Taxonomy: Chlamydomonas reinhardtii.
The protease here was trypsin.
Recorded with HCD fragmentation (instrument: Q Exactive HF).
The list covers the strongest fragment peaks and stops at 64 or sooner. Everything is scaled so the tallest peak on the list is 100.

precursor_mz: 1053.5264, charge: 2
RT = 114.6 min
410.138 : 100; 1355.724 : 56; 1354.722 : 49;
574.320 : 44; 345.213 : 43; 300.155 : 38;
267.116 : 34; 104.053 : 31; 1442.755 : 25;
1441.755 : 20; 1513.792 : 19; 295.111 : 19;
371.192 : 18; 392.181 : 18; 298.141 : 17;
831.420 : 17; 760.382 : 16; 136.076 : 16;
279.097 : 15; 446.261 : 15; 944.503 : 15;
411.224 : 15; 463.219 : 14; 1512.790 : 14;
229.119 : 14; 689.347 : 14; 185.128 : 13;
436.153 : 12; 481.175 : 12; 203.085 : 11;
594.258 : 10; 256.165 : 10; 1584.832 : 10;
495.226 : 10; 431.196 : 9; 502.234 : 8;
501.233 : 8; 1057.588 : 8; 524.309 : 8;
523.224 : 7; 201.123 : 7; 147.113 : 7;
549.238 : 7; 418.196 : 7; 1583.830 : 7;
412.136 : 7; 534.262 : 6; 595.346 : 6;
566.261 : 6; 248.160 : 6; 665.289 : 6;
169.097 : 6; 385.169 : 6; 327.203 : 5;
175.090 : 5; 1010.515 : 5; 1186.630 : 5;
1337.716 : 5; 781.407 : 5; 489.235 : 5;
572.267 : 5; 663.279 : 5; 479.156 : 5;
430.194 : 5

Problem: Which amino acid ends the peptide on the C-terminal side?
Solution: Lysine, i.e. K.

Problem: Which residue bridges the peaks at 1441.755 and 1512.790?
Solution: The gap equals 71.035 and corresponds to alanine (A), which has a residue mass of 71.037.

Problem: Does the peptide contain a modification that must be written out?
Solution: None to report.

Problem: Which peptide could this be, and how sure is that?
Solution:
1. MYDLAASPAEILAADGATPTK (prob. 0.99)

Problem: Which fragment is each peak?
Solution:
104.053: Imm-M
136.076: Imm-Y
147.113: y1
169.097: internal PA
185.128: internal LA
201.123: internal DL-CO
229.119: internal DL
248.160: y2
256.165: internal LAA
267.116: a2
279.097: internal YD
295.111: b2
298.141: internal PAE
300.155: internal DLA
327.203: y3-H2O
345.213: y3
371.192: internal DLAA
385.169: internal SPAE
392.181: internal YDL
410.138: b3
411.224: internal PAEI
446.261: y4
463.219: internal YDLA
495.226: a4
523.224: b4
524.309: internal PAEIL
566.261: a5
574.320: y6
594.258: b5
595.346: internal PAEILA
689.347: y7
760.382: y8
831.420: y9
944.503: y10
1057.588: y11
1186.630: y12
1354.722: y14
1355.724: y14 iso1
1441.755: y15
1442.755: y15 iso1
1512.790: y16
1513.792: y16 iso1
1583.830: y17
1584.832: y17 iso1

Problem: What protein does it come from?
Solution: Uncharacterized protein (CHLRE_09g392867v5, A0A2K3DCH9), residues 2869 to 2889; number of other genes with the same peptide: 1.